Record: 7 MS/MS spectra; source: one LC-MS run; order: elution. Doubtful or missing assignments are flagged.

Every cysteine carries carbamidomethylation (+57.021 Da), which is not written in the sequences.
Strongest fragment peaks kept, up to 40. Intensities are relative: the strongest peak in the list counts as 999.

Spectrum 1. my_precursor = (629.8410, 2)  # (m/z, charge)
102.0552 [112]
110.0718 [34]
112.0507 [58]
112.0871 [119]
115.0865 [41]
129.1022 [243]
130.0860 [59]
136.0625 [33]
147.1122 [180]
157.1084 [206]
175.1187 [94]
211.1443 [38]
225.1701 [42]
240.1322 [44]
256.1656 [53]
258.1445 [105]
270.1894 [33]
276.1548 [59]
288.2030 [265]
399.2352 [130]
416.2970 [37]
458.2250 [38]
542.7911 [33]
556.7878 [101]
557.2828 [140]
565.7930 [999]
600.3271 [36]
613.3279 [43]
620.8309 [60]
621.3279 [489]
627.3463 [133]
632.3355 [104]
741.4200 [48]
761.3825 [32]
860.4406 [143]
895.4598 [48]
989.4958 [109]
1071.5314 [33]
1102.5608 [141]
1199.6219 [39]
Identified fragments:
mz,ion
147.1122,y1 +K
276.1548,y2 +E
632.3355,y5 +REA
761.3825,y6 +E
860.4406,y7 +V
989.4958,y8 +E
1102.5608,y9 +L
270.1894,b2 +RL
399.2352,b3 +E
627.3463,b5 +VE
556.7878,b9^2+
129.1022,y1-H2O
130.0860,y1-NH3
258.1445,y2-H2O
458.2250,y4-H2O
542.7911,y9-H2O^2+
895.4598,b7-NH3
620.8309,precursor-H2O^2+
621.3279,precursor-NH3^2+
102.0552,E immonium
112.0871,R-NH3 immonium
Proposed peptides:
1. RLEVEREAEK [99%]
Monoisotopic mass: 1257.6677 Da
Bond coverage: 7 of 9

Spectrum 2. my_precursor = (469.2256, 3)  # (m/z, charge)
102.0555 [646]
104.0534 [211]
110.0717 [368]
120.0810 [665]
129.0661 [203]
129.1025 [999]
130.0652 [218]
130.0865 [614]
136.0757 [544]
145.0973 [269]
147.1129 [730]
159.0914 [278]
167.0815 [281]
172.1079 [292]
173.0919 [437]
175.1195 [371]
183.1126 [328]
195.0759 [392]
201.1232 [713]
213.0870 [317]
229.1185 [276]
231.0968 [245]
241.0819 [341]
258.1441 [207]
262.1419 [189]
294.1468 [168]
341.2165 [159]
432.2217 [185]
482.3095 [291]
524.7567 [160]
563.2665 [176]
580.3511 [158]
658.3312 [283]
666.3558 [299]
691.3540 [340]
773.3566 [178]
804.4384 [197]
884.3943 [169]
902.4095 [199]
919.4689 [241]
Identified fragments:
mz,ion
147.1129,y1 +K
262.1419,y2 +D
691.3540,y5 +CRL
804.4384,y6 +L
919.4689,y7 +D
524.7567,y8^2+ +E
129.1025,y1-H2O
130.0865,y1-NH3
241.0819,b2-H2O
102.0555,a1
231.0968,a2
Proposed peptides:
1. EEVEDLCRLDK [99%]
Monoisotopic mass: 1404.6555 Da
Bond coverage: 6 of 10

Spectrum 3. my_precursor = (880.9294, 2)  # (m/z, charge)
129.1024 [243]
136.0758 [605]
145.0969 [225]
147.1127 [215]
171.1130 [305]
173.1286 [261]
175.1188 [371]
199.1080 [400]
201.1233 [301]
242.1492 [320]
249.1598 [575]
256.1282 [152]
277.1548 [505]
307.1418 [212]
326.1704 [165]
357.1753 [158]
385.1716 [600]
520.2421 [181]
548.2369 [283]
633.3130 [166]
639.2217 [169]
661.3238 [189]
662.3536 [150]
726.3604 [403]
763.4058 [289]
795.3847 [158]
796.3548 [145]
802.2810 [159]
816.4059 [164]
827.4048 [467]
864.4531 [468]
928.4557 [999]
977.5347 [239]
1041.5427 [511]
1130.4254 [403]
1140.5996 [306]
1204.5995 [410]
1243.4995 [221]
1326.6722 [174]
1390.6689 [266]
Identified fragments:
mz,ion
175.1188,y1 +R
726.3604,y6
827.4048,y7 +T
928.4557,y8 +T
1041.5427,y9 +L
1204.5995,y10 +Y
1390.6689,y12 +GE
763.4058,y7-CH4SO
864.4531,y8-CH4SO
977.5347,y9-CH4SO
1140.5996,y10-CH4SO
1326.6722,y12-CH4SO
145.0969,a2
242.1492,a3
256.1282,int(PTG)
385.1716,int(PTGE)
548.2369,int(PTGEY)
661.3238,int(PTGEYL)
136.0758,Y immonium
Proposed peptides:
1. TAPTGEYLTTGSFM(+15.99)IR [90%]
Monoisotopic mass: 1759.8451 Da
Bond coverage: 7 of 15

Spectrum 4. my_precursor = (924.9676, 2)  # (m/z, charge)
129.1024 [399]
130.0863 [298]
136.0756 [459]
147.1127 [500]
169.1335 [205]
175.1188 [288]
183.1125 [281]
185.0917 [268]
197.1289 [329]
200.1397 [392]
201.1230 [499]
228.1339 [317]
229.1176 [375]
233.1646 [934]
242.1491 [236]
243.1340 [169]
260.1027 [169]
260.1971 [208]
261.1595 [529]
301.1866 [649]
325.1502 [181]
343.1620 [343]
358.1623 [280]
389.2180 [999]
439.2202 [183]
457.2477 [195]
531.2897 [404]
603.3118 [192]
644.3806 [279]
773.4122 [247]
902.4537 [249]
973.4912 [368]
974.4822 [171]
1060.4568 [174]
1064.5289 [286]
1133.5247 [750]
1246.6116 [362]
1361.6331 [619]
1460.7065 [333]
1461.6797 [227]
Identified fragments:
mz,ion
147.1127,y1 +K
531.2897,y5
644.3806,y6 +L
773.4122,y7 +E
902.4537,y8 +E
973.4912,y9 +A
1133.5247,y10 +C
1246.6116,y11 +I
1361.6331,y12 +D
1460.7065,y13 +V
261.1595,b2 +FI
389.2180,b3 +Q
603.3118,b5 +VD
129.1024,y1-H2O
130.0863,y1-NH3
233.1646,a2
200.1397,int(QV-CO)
201.1230,int(DI-CO)
228.1339,int(QV)
229.1176,int(DI)
242.1491,int(IQ)
243.1340,int(EL)
343.1620,int(QVD)
Proposed peptides:
1. FIQVDICAEELGNNVK [90%]
Monoisotopic mass: 1847.9087 Da
Bond coverage: 11 of 15

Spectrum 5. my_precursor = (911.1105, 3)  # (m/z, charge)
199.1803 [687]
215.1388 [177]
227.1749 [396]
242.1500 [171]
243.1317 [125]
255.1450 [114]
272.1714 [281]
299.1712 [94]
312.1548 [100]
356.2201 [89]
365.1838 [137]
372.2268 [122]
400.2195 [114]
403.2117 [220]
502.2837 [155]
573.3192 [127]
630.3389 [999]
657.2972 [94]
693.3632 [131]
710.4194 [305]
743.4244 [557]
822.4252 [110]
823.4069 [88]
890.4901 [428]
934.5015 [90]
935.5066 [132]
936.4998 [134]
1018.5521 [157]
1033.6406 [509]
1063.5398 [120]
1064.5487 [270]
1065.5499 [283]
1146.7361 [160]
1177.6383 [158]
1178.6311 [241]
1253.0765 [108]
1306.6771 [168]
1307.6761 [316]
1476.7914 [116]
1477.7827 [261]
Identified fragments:
mz,ion
272.1714,y2 +PR
403.2117,y3 +M
502.2837,y4 +V
573.3192,y5 +A
630.3389,y6 +G
743.4244,y7 +L
890.4901,y8 +F
1018.5521,y9 +Q
227.1749,b2 +LL
356.2201,b3 +E
1064.5487,b9
255.1450,y2-NH3
243.1317,y4-NH3^2+
199.1803,a2
242.1500,int(LQ)
1065.5499,b9 M+1
Proposed peptides:
1. LLESLQENHFQEDEQFLGAVMPR selected as M+1 [45%]
2. LLESLQENHFQ(+0.98)EDEQFLGAVMPR [25%]
3. LLESLQEN(+0.98)HFQEDEQFLGAVMPR [10%]

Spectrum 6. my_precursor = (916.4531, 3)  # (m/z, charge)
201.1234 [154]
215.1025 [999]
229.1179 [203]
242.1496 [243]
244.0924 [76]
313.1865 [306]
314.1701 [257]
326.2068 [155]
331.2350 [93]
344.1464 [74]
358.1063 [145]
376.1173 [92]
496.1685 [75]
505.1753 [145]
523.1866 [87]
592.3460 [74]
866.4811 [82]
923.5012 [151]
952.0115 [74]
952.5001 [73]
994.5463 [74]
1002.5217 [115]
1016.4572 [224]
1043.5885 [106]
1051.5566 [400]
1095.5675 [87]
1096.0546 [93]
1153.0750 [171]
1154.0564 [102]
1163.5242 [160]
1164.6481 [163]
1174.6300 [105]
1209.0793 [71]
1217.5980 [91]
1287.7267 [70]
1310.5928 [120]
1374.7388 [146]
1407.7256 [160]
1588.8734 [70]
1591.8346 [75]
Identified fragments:
mz,ion
331.2350,y3 +ALK
1043.5885,y9
1174.6300,y10 +M
1287.7267,y11 +L
1374.7388,y12 +S
1588.8734,y14 +TL
952.0115,y17^2+ +ADQ
1002.5217,y18^2+ +T
1095.5675,y20^2+ +GE
1153.0750,y21^2+ +N(+0.98)
1217.5980,y22^2+ +E
215.1025,b2 +DV
314.1701,b3 +V
1209.0793,b22^2+
344.1464,int(VEN(+0.98))
Proposed peptides:
1. DVVEN(+0.98)GETADQTLSLMEQLRGEALK [95%]
Monoisotopic mass: 2746.3331 Da
Bond coverage: 12 of 24
Probably co-isolated: IQAINEIGAGPFSQFIK (2+, m/z 917.00): b2 242.1496, b3 313.1865, y7 866.4811, y8 923.5012, y9 994.5463, y10 1051.5566, y11 1164.6481, y13 1407.7256

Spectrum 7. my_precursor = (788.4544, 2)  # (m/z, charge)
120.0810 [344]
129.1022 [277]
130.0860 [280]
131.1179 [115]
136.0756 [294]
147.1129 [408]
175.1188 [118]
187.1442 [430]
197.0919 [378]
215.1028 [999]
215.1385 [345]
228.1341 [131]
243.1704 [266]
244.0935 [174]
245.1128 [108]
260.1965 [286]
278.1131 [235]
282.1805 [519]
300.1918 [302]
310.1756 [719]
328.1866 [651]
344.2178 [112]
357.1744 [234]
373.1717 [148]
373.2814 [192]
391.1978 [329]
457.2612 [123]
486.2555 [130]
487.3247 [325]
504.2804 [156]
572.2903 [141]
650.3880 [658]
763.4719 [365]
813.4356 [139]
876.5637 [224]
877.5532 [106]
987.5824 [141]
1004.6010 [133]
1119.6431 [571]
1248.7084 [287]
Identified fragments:
mz,ion
147.1129,y1 +K
260.1965,y2 +L
373.2814,y3 +L
487.3247,y4 +N
650.3880,y5 +Y
763.4719,y6 +I
876.5637,y7 +L
1119.6431,y9 +DQ
129.1022,y1-H2O
130.0860,y1-NH3
243.1704,y2-NH3
987.5824,y8-NH3
357.1744,int(DQL)
391.1978,int(IYN)
504.2804,int(LIYN)
136.0756,Y immonium
Proposed peptides:
1. (+43.01)-ATLKDQLIYNLLK [90%]
Monoisotopic mass: 1574.9032 Da
Bond coverage: 8 of 12

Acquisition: Organism of origin: Homo sapiens. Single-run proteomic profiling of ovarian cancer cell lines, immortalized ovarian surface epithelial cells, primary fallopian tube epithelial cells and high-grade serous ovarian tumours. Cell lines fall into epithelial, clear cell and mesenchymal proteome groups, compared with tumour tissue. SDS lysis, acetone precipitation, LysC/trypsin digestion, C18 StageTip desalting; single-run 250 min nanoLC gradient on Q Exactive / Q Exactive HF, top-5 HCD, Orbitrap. The sample: material: cell line; strain: JHOS2. The enzyme used for digestion was trypsin. Which fragmentation method? HCD.